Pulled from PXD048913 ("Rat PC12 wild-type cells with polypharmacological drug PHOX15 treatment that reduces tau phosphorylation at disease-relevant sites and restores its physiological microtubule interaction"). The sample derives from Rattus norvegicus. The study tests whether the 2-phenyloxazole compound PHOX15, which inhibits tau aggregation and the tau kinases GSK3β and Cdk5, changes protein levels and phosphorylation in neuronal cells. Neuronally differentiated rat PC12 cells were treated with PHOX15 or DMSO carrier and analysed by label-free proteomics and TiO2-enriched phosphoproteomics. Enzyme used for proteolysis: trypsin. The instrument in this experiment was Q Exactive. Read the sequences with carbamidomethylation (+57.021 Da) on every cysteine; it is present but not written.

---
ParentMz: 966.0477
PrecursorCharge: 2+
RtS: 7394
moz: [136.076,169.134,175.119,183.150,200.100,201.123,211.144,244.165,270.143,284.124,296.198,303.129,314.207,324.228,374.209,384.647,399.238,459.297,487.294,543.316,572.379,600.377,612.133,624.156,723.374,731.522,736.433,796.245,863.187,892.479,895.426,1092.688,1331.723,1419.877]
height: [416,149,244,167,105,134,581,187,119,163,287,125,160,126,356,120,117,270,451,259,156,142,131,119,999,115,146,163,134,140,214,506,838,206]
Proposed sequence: LPLYLPQTLVSYPDAIK (confidence 0.90)
Modifications: none
Molecular formula: C93H147N19O25
Monoisotopic mass: 1930.0816 Da
Precursor error: -0.4 ppm
Bonds covered: 6 of 16
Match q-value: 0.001
Precursor neutral mass: 1930.081 Da
Annotation:
- 543.316: y5
- 892.479: y8 +VSY
- 1331.723: y12
- 211.144: b2 +LP
- 324.228: b3 +L
- 487.294: b4 +Y
- 600.377: b5 +L
- 314.207: y3-NH3
- 183.150: a2
- 459.297: a4
- 572.379: a5
- 284.124: PDA internal
- 374.209: PLY internal
- 136.076: imm(Y)